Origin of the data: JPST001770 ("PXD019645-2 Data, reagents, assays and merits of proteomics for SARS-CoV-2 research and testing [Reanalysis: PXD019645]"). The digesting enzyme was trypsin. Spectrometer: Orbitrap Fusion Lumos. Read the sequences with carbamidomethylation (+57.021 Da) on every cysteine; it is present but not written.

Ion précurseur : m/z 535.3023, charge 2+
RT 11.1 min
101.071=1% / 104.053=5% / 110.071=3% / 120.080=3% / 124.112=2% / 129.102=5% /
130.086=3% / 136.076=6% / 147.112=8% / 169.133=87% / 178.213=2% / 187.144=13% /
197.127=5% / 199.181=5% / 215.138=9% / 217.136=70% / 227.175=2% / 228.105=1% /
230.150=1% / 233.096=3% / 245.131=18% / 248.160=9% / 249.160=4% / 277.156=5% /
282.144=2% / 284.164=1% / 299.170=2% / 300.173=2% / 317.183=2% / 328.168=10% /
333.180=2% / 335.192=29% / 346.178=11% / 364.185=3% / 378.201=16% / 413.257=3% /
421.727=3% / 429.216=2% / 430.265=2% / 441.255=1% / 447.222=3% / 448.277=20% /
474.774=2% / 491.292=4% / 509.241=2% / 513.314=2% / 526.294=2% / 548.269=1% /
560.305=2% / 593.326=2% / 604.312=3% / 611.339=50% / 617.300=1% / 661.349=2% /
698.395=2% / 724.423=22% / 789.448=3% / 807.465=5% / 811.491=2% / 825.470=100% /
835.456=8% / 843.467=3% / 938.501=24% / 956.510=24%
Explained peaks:
147.112 → y_1
248.160 → y_2
335.192 → y_3
448.277 → y_4
611.339 → y_5
724.423 → y_6
825.470 → y_7
956.510 → y_8
245.131 → b_2
346.178 → b_3
129.102 → y_1-H2O
130.086 → y_1-NH3
230.150 → y_2-H2O
317.183 → y_3-H2O
430.265 → y_4-H2O
593.326 → y_5-H2O
807.465 → y_7-H2O
938.501 → y_8-H2O
328.168 → b_3-H2O
441.255 → b_4-H2O
604.312 → b_5-H2O
217.136 → a_2
526.294 → precursor-H2O^2+
187.144 → int TI-CO
197.127 → int TI-H2O
215.138 → int TI
233.096 → int MT
249.160 → int IY-CO
277.156 → int IY
364.185 → int YLS
378.201 → int TIY
509.241 → int MTIY
104.053 → imm. M
136.076 → imm. Y
Best hit: LMTIYLSTK, 99%
Molecular formula: C49H84N10O14S
Theoretical neutral mass: 1068.5889 Da
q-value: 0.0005
Neutral mass: 1068.590 Da
Order taken from the database: none